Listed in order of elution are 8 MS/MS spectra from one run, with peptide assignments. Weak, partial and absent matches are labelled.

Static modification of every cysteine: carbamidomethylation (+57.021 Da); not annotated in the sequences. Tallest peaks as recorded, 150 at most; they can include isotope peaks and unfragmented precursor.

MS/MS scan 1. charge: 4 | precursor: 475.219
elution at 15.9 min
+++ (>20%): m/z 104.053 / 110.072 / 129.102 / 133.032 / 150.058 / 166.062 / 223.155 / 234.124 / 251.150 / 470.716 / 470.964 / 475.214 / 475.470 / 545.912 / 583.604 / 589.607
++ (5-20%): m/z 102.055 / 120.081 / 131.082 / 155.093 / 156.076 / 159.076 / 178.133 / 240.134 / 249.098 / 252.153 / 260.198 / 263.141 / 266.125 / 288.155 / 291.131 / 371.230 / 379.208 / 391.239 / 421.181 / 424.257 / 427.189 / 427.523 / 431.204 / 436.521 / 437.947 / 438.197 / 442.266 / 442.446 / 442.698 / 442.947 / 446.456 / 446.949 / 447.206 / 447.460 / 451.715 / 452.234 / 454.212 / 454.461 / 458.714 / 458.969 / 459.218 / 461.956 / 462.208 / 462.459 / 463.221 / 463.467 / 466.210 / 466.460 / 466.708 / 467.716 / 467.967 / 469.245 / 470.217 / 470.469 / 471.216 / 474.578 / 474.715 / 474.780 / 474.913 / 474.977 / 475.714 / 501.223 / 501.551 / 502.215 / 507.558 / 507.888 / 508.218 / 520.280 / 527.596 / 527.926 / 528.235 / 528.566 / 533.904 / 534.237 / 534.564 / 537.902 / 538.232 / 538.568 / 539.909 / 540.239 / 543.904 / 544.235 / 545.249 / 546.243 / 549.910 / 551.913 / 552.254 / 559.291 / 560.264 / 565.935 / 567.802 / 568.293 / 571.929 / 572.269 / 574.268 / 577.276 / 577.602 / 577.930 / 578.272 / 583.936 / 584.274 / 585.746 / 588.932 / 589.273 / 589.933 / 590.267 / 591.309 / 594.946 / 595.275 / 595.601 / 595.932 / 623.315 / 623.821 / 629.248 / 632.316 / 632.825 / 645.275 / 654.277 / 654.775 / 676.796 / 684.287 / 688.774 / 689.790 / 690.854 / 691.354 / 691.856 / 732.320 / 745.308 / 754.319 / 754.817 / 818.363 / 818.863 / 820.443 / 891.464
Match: unassigned

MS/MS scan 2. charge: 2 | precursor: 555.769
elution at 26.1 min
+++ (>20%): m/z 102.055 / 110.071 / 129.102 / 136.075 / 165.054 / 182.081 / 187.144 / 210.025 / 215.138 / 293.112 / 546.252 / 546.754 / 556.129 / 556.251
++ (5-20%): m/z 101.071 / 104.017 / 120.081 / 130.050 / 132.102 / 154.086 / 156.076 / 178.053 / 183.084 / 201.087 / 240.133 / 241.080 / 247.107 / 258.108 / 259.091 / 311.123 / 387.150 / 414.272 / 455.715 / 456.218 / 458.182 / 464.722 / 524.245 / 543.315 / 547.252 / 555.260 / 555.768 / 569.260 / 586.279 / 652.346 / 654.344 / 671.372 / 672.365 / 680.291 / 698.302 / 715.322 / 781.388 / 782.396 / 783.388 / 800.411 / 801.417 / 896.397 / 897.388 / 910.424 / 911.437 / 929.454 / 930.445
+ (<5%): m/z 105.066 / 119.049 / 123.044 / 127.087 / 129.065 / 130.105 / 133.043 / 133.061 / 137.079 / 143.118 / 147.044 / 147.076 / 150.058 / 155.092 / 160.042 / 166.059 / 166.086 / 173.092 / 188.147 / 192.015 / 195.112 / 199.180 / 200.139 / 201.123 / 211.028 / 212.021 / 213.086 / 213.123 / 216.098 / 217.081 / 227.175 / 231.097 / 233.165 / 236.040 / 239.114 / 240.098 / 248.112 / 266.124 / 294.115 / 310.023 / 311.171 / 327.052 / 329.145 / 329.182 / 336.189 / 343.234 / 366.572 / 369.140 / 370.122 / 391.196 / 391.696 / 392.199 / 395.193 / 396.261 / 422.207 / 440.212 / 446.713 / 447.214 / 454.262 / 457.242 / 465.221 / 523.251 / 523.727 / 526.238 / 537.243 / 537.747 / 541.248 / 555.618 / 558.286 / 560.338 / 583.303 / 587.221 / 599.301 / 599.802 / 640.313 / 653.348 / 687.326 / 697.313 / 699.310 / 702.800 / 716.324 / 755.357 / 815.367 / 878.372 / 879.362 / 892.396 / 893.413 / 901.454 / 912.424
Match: TLKAEQEEY
Match probability: 0.95
Chemical formula: C48H75N11O19
Intensity explained: 38%
Bonds covered: 7 of 8
Order not shown by the fragments: T1-L2
Peak assignments:
101.071  imm Q
102.055  imm E
136.075  imm Y
137.079  imm Y 13C
182.081  y1
183.084  y1 13C
187.144  a2
188.147  a2 13C
215.138  b2
293.112  y2-H2O
294.115  y2-H2O 13C
311.123  y2
311.171  internal KAE-H2O
329.145  internal AEQ
329.182  internal KAE
336.189  b6(2+)
343.234  b3
369.140  internal EQE-H2O
387.150  internal EQE
392.199  b7-NH3(2+)
396.261  b4-H2O
414.272  b4
457.242  internal KAEQ
543.315  b5
555.768  p(2+)
654.344  b6-NH3
671.372  b6
782.396  b7-H2O
783.388  b7-NH3
800.411  b7
801.417  b7 13C
896.397  y7
912.424  b8-NH3
929.454  b8

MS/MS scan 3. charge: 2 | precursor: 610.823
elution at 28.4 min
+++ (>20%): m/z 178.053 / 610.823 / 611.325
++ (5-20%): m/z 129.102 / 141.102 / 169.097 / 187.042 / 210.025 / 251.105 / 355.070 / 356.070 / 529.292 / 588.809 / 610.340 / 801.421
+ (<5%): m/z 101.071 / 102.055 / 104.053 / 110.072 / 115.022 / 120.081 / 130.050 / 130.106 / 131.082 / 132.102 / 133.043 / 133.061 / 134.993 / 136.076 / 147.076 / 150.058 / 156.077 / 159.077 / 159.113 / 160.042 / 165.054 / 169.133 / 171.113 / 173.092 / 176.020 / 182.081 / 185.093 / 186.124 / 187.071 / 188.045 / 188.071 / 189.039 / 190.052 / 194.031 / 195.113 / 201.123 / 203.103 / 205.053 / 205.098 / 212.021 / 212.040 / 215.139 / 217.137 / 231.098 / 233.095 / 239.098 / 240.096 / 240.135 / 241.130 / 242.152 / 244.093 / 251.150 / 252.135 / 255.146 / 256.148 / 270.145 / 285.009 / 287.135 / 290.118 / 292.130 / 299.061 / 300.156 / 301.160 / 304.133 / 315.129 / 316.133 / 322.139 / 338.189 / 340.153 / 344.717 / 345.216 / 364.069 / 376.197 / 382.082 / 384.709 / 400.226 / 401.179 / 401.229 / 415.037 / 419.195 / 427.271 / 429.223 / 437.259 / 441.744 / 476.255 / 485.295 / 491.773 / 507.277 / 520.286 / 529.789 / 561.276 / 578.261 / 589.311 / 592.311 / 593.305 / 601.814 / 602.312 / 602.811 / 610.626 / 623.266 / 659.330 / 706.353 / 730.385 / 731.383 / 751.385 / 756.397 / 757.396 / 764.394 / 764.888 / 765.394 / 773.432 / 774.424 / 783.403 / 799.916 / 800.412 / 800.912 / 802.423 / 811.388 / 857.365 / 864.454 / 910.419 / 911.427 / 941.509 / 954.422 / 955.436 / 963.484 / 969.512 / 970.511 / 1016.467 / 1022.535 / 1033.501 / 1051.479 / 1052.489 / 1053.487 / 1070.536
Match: no confident match

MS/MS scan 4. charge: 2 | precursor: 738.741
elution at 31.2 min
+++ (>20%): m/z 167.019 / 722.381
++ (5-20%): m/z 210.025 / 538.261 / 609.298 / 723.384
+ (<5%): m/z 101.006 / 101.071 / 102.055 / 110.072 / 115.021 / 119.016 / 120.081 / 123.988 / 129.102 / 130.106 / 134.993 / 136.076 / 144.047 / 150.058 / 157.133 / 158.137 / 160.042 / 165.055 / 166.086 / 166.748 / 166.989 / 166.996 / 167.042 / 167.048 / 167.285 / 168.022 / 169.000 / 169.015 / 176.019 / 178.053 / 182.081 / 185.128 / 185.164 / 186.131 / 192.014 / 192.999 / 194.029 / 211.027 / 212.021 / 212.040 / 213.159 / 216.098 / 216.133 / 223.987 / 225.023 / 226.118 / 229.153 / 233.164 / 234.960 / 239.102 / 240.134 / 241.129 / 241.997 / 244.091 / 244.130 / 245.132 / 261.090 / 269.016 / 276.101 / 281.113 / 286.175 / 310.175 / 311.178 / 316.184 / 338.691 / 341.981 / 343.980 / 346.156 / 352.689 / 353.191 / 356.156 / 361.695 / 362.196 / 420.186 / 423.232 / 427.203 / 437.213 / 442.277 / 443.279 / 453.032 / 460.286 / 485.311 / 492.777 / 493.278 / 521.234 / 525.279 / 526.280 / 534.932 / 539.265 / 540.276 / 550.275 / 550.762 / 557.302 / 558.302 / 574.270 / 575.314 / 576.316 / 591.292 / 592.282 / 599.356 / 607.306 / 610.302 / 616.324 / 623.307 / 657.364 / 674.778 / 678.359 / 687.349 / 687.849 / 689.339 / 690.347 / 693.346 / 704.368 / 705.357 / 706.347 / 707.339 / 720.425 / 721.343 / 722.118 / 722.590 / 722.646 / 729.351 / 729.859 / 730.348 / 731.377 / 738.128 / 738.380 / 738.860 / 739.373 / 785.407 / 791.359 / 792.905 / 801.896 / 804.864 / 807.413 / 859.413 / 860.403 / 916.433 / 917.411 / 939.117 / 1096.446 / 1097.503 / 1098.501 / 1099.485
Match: no peptide assigned

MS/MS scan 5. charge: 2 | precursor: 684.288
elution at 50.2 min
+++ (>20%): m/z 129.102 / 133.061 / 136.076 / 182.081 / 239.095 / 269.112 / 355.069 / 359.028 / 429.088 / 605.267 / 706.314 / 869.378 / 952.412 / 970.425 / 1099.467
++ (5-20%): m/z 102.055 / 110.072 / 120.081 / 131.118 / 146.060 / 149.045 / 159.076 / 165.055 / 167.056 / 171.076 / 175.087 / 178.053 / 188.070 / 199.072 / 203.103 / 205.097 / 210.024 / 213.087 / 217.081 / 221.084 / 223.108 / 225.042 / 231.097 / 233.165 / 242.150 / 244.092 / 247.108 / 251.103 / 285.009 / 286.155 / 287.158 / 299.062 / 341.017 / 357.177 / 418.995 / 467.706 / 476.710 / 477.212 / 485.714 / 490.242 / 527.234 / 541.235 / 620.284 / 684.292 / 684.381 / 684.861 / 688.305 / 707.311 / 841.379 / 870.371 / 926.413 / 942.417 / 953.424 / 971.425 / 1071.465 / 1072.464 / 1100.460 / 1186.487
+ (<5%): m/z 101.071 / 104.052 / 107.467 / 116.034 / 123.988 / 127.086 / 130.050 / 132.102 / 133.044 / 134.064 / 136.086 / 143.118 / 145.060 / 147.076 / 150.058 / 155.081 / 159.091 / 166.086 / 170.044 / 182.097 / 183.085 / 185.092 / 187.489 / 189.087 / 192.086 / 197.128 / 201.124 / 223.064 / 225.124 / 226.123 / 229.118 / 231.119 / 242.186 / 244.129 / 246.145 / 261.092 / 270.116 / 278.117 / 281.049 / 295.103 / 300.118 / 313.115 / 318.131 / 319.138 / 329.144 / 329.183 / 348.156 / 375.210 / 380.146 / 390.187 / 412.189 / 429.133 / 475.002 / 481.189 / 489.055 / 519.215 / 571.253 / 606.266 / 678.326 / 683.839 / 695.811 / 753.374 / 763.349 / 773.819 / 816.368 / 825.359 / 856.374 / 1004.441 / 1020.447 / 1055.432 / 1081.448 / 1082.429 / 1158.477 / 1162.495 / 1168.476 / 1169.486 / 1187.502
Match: RFADDTYTESY
Match probability: 0.99
Chemical formula: C60H82N14O23
Intensity explained: 35%
Bonds covered: 8 of 10
Order not shown by the fragments: R1-A3
Peak assignments:
102.055  imm E
120.081  imm F
136.076  imm Y
182.081  y1
183.085  y1 13C
251.103  y2-H2O
269.112  y2
270.116  y2 13C
300.118  internal TES-H2O
318.131  internal TES
375.210  b3
380.146  y3-H2O
476.710  b8-H2O(2+)
477.212  b8-H2O(2+) 13C
481.189  y4-H2O
485.714  b8(2+)
490.242  b4
541.235  b9-H2O(2+)
605.267  b5
606.266  b5 13C
684.292  p(2+)
688.305  b6-H2O
706.314  b6
841.379  a7
869.378  b7
952.412  b8-H2O
953.424  b8-H2O 13C
970.425  b8
971.425  b8 13C
1081.448  b9-H2O
1099.467  b9

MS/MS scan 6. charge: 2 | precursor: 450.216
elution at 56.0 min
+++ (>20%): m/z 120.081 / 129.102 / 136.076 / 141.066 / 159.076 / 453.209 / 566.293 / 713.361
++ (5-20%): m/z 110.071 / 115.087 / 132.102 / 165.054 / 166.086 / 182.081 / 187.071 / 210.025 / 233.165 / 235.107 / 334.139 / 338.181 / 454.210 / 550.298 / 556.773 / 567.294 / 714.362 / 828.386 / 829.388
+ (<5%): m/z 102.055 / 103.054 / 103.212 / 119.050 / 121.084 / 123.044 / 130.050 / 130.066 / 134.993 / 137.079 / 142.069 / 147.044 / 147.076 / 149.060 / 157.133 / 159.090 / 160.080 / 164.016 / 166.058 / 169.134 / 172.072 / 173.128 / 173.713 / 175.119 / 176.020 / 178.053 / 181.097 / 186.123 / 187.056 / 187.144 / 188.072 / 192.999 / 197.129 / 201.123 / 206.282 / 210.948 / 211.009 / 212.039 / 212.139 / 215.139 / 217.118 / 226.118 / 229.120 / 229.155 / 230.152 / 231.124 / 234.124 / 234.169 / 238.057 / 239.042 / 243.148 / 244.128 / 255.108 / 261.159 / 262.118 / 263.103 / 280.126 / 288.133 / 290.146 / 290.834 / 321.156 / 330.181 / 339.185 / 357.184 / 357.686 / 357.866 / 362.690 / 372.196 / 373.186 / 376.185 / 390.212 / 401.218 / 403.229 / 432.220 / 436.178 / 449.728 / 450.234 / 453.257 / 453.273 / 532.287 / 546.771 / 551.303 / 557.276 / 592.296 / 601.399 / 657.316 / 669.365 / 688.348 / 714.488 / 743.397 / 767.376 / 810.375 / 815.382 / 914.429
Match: ADFIDRY
Match probability: 0.95
Chemical formula: C41H58N10O13
Intensity explained: 62%
Bonds covered: 6 of 6
Taxon: Homo sapiens
Order not shown by the fragments: none
Peak assignments:
120.081  imm F
121.084  imm F 13C
136.076  imm Y
137.079  imm Y 13C
159.076  a2
160.080  a2 13C
182.081  y1
187.071  b2
201.123  internal ID-CO
229.120  internal ID
233.165  internal FI-CO
234.169  internal FI-CO 13C
235.107  internal DF-CO
261.159  internal FI
263.103  internal DF
321.156  y2-NH3
334.139  b3
338.181  y2
339.185  y2 13C
357.184  y5(2+)
357.686  y5(2+) 13C
376.185  internal DFI
436.178  y3-NH3
453.209  y3
454.210  y3 13C
532.287  internal FIDR
566.293  y4
567.294  y4 13C
713.361  y5
714.362  y5 13C
810.375  y6-H2O
828.386  y6
829.388  y6 13C

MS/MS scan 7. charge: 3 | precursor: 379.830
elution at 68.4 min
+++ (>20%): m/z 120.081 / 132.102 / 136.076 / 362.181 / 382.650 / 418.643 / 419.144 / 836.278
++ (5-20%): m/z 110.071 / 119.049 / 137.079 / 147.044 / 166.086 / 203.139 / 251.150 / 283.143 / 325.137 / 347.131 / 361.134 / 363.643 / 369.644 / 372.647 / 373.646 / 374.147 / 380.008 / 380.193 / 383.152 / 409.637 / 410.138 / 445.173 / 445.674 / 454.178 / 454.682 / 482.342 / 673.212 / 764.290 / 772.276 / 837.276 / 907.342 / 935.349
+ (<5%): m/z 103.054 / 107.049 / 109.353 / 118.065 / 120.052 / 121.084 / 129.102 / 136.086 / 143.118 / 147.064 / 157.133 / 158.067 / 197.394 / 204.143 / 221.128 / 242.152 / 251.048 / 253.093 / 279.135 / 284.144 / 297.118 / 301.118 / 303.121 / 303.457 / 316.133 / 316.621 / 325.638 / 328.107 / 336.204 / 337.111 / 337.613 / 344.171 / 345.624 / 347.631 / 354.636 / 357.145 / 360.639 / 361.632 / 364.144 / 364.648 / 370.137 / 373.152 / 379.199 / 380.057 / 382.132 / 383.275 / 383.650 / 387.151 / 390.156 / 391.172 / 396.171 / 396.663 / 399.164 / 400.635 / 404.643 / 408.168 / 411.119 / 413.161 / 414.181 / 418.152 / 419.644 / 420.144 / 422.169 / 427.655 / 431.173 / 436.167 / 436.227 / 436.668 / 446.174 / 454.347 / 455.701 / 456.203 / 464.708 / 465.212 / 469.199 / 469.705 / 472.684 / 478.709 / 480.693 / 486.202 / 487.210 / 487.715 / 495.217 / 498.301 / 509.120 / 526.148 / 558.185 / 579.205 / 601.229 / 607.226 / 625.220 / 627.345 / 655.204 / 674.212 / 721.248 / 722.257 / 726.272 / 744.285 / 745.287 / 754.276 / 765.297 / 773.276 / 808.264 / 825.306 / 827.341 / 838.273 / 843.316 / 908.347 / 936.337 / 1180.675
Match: unknown

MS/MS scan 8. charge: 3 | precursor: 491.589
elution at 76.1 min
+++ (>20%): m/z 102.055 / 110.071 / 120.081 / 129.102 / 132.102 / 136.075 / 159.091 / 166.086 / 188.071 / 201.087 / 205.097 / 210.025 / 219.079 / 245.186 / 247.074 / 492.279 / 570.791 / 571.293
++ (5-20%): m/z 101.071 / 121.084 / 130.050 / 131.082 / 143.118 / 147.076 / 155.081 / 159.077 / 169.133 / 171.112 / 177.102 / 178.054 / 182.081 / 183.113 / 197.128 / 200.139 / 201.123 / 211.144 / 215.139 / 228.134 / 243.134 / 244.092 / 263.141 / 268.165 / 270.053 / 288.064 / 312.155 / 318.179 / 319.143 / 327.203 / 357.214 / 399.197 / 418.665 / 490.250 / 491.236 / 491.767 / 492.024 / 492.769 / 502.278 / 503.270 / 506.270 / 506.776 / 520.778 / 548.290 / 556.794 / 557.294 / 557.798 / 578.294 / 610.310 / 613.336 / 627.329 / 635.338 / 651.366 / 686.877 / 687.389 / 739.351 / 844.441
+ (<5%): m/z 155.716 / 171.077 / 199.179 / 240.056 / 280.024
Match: no confident match

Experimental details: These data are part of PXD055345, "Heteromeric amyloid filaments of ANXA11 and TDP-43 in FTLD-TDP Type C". organism=Homo sapiens. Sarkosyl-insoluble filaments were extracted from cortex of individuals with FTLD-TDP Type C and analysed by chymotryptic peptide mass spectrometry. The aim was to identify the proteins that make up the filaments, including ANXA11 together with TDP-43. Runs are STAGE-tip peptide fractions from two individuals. Sarkosyl-insoluble filaments, HFIP disassembly, urea, reduction/alkylation, chymotrypsin digestion, STAGE-tip fractionation (5-60% MeCN), nanoLC C18, Q Exactive Plus, DDA top15. Conditions of this sample: material: prefrontal cortex, sarkosyl-insoluble filament extract; clinical group: FTLD-TDP type C; extract: sarkosyl-insoluble, chymotrypsin digest; fraction: 1. Enzymatic digestion was performed using chymotrypsin. Fragmentation was carried out by HCD, with Q Exactive Plus as the instrument.